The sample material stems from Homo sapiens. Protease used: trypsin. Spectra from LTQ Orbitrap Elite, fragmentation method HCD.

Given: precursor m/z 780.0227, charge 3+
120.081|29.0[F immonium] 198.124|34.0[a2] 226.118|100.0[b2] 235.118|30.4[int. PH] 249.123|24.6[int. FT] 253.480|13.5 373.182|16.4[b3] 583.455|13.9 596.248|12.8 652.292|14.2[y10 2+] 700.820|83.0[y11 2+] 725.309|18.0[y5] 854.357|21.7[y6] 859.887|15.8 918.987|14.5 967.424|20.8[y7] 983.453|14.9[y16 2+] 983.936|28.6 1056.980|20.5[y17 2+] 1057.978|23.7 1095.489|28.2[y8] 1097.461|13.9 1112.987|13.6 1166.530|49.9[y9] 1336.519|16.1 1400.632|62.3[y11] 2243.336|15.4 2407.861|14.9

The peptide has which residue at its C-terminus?
Arginine (R)

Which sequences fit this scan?
PQFTFTSEPHAQLEENFC(cam)R
How sure: 99%